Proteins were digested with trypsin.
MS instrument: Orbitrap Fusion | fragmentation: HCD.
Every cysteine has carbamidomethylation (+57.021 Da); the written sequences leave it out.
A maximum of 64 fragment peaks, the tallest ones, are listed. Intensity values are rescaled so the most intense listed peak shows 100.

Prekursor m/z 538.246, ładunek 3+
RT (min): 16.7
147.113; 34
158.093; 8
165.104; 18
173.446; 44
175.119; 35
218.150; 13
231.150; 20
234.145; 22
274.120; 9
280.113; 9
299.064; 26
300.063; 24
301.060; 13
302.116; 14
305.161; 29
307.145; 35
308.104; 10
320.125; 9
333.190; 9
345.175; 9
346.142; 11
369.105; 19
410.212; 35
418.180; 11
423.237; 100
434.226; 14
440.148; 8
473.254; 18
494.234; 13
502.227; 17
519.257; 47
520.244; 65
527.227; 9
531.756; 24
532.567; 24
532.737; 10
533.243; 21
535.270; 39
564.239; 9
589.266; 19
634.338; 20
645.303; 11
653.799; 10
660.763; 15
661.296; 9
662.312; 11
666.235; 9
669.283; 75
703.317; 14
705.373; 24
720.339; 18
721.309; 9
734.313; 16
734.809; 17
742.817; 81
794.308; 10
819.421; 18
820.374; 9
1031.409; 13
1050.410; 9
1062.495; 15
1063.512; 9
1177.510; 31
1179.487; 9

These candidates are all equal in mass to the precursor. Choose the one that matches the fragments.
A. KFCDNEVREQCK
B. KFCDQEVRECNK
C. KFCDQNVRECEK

KFCDNEVREQCK, labeled A. Matched b and y ions: 14 for A, 8 for B and 7 for C.

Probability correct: 99%
What each peak is: y1 (147.113); y2 (307.145); y6^2+ (410.212); y3-17 (418.180); y8^2+ (531.756); parent-17^3+ (532.567); y4 (564.239); y9^2+ (589.266); b10^2+ (653.799); y10-17^2+ (660.763); y10^2+ (669.283); y5-17 (703.317); y5 (720.339); y11-17^2+ (734.313); y11-17^2+ 13C (734.809); y11^2+ (742.817); b6 (794.308); y6 (819.421); y8 (1062.495); y9 (1177.510)